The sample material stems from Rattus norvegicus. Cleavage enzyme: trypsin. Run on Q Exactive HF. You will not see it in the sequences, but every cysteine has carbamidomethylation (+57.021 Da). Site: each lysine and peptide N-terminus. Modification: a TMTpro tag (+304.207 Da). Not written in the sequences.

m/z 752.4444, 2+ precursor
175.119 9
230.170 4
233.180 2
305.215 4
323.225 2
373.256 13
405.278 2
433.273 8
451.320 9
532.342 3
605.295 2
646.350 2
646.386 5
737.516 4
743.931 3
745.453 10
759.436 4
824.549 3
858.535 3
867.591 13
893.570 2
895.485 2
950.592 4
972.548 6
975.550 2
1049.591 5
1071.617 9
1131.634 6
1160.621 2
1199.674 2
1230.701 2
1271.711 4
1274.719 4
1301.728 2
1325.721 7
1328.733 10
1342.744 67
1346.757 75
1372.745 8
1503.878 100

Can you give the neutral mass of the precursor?
Result 1502.874 Da; calc: (m/z − 1.00728) × 2.

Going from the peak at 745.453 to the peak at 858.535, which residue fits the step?
Gap: 113.082 | Match: leucine or isoleucine (L/I) | Residue mass: 113.084

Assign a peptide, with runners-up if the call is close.
* QVNVLGTDVVR, probability 0.99

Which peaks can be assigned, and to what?
175.119  y1
373.256  y3
646.350  y6
759.436  y7
972.548  y9
1071.617  y10
433.273  b1
532.342  b2
646.386  b3
745.453  b4
858.535  b5
1131.634  b8
1230.701  b9
405.278  a1
743.931  p-NH3^2
1503.878  p
305.215  cleaved tag

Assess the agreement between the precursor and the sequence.
The calculated m/z comes out at 752.4443, for an error of +0.1 ppm.

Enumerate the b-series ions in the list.
b1, b2, b3, b4, b5, b8 and b9.